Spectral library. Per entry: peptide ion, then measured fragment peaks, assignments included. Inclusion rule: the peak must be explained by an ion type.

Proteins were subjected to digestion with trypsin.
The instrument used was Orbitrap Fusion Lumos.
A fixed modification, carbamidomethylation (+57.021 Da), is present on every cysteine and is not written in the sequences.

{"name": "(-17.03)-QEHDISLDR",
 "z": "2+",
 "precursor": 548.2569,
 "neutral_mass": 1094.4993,
 "mz_values": [110.0712,158.0917,173.1285,175.1188,201.1231,253.0928,273.1199,290.1460,314.2078,350.1447,378.1398,403.2329,419.2152,465.1755,475.1503,490.2602,492.7450,493.1675,578.2582,603.3450,606.2505,675.2716,693.2860,700.3593,718.3708,855.4302,921.3982,1095.5050],
 "intensity_values": [0.272,0.031,0.041,0.296,0.141,0.082,0.038,0.045,0.022,0.145,0.229,0.061,0.021,0.028,0.020,0.518,0.028,0.554,0.135,0.352,0.114,0.033,0.034,0.023,0.581,0.361,0.043,1.000],
 "label": ["imm. H","y1-NH3","IS-CO internal","y1","IS internal","HD internal","y2-NH3","y2","ISL internal","a3","b3","y3","y7-H2O^2+","a4","b4-H2O","y4","y8^2+","b4","a5","y5","b5","b6-H2O","b6","y6-H2O","y6","y7","b8","parent"]}
P(correct): 99%

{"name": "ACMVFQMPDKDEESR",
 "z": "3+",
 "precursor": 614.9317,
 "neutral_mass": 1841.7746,
 "mz_values": [101.0708,104.0527,120.0806,133.0431,175.1187,203.1210,204.0800,213.0866,219.1487,231.1159,232.0746,247.1448,262.1507,264.0826,276.1338,292.0780,341.1822,363.1132,375.2019,378.1826,391.1439,391.1932,407.1724,479.2192,506.2417,520.2372,585.2546,608.7663,617.7714,635.2633,714.2964,763.3566,878.3825,957.4332,958.4155,975.4354,1106.4768,1217.5095,1234.5419,1381.6014,1480.6707,1611.7115,1771.7473],
 "intensity_values": [0.030,0.069,0.090,0.024,0.023,0.114,0.094,0.013,0.041,0.088,0.304,0.029,0.109,0.037,0.246,0.031,0.013,0.062,0.092,0.031,0.027,0.022,0.030,0.013,0.051,0.096,0.014,0.029,0.038,0.060,0.017,0.153,0.059,0.013,0.026,1.000,0.370,0.112,0.067,0.386,0.237,0.239,0.018],
 "label": ["imm. Q","imm. M","imm. F","imm. C(cam)","y1","MV-CO internal","a2","PD internal","VF-CO internal","MV internal","b2","VF internal","y2","CM-CO internal","FQ internal","CM internal","PDK internal","b3","VFQ internal","MVF internal","CMV internal","y3","FQM internal","y8-H2O^2+","MVFQ internal","y4","PDKDE internal","y10-H2O^2+","y10^2+","y5","PDKDEE internal","y6","y7","y8-H2O","y8-NH3","y8","y9","y10-NH3","y10","y11","y12","y13","y14"]}
P(correct): 99%

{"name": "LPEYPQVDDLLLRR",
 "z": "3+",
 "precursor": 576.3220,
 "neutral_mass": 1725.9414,
 "mz_values": [136.0754,175.1188,183.1486,199.1079,199.1802,201.1229,211.1434,226.1184,227.1023,227.1751,229.1183,340.1874,342.2017,390.1651,440.2149,475.2548,503.2509,555.2411,555.3270,555.8149,670.4715,785.5021,883.4978,982.5638,1127.6531,1207.6793,1224.7041,1369.7571,1387.7676,1498.7986,1516.8103,1595.8582,1596.8412,1613.8621],
 "intensity_values": [0.038,0.066,0.047,0.102,0.607,0.069,0.039,0.035,0.214,0.164,0.049,0.036,0.226,0.086,0.038,0.022,0.016,0.034,0.021,0.025,0.173,0.053,0.021,0.025,0.042,0.081,1.000,0.053,0.671,0.187,0.585,0.024,0.024,0.897],
 "label": ["imm. Y","y1","a2","PE-CO internal","LL-CO internal","DL-CO internal","b2","PQ internal","PE internal","LL internal","DL internal","b3","DLL internal","PEY internal","PQVD internal","a4","b4","PQVDD internal","y9-H2O^2+","y9-NH3^2+","y5","y6","y7-NH3","y8-NH3","y9","y10-NH3","y10","y11-H2O","y11","y12-H2O","y12","y13-H2O","y13-NH3","y13"]}
P(correct): 99%

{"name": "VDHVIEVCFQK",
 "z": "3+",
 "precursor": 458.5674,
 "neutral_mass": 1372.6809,
 "mz_values": [102.0545,110.0707,120.0808,129.1024,130.0856,133.0426,147.1127,253.0932,257.1612,258.1456,275.1711,280.1109,308.1046,334.1495,352.1610,387.2044,422.2355,436.1646,451.2297,536.3194,564.3159,565.2408,582.2679,681.3359,693.3584,792.3831,810.3849],
 "intensity_values": [0.201,0.203,0.419,0.261,0.087,0.234,0.219,0.267,0.176,0.178,0.115,0.177,0.094,0.092,1.000,0.083,0.470,0.086,0.555,0.336,0.183,0.084,0.750,0.202,0.438,0.097,0.076],
 "label": ["imm. E","imm. H","imm. F","y1-H2O","y1-NH3","imm. C(cam)","y1","DH internal","y2-H2O","y2-NH3","y2","CF-CO internal","CF internal","b3-H2O","b3","y9^3+","y3","CFQ internal","b4","a5","b5","y4-NH3","y4","y5","b6","y6-H2O","y6"]}
P(correct): 99%

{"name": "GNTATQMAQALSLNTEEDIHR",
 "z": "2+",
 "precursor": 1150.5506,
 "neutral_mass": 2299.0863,
 "mz_values": [172.0713,173.0920,175.1187,230.1134,255.1086,273.1188,295.1501,301.1507,312.1779,326.1460,331.1429,344.1581,361.1537,425.2611,427.1940,428.1814,432.1911,445.2032,540.2906,555.2531,556.2377,573.2631,686.2899,687.2798,704.3028,758.3167,775.3424,798.3726,885.3856,899.4199,957.4160,974.4323,996.4412,1013.4635,1126.5472,1196.5621,1213.5782,1326.6606,1380.6743,1397.6993,1508.7422,1525.7535,1596.8010],
 "intensity_values": [0.071,0.050,0.267,0.115,0.184,0.160,0.055,0.049,0.199,0.124,0.070,0.088,0.065,0.556,0.099,0.057,0.055,0.094,0.183,0.075,0.138,0.058,0.042,0.120,0.080,0.122,0.062,0.124,0.063,0.193,0.056,0.066,0.048,0.405,0.287,0.127,1.000,0.681,0.106,0.712,0.201,0.444,0.112],
 "label": ["b2","TA internal","y1","TQ internal","b3-H2O","b3","y2-NH3","ATQ internal","y2","b4-H2O","QMA internal","b4","TQM internal","y3","b5-H2O","b5-NH3","ATQM internal","b5","y4","b6-H2O","b6-NH3","b6","b7-H2O","b7-NH3","b7","b8-NH3","b8","y6","b9-H2O","y7","b10-NH3","b10","y8-NH3","y8","y9","y10-NH3","y10","y11","y12-NH3","y12","y13-NH3","y13","y14"]}
P(correct): 99%